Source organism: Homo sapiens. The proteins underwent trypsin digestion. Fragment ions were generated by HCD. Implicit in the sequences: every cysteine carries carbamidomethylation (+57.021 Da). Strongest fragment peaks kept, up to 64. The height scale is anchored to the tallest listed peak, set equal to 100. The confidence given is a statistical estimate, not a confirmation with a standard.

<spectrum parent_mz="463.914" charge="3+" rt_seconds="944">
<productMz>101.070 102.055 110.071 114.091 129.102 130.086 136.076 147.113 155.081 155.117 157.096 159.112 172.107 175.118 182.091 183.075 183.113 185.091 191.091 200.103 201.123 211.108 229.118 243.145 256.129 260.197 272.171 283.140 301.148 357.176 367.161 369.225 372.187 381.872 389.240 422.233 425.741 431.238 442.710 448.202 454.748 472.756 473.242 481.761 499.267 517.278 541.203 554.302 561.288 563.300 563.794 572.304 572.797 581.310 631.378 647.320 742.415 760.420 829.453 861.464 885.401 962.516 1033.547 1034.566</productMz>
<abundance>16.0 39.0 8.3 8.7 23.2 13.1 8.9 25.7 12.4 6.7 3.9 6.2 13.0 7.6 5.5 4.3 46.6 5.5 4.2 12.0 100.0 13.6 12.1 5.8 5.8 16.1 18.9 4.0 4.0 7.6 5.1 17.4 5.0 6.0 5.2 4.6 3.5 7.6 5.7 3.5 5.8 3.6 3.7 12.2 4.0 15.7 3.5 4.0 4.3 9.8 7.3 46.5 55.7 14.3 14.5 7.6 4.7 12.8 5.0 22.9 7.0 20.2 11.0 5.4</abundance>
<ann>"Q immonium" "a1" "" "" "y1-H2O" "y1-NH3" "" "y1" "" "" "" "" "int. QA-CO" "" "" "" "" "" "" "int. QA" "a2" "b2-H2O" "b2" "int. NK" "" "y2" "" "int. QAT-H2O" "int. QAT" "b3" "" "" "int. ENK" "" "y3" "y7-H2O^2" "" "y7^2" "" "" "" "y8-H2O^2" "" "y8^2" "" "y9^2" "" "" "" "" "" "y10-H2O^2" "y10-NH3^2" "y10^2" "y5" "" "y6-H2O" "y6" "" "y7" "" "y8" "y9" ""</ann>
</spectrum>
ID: [+42.0106]-SVQATTENKELK, 99%
PTMs: acetylation on the N-terminus
Molecular formula: C58H100N16O23
Theoretical neutral mass: 1388.7147 Da
Protein: Delta(3,5)-Delta(2,4)-dienoyl-CoA isomerase, mitochondrial (ECH1, Q13011)
Protein positions: 310-321
Species: Homo sapiens
Stretches of unproven order: S1-V2, N8-K9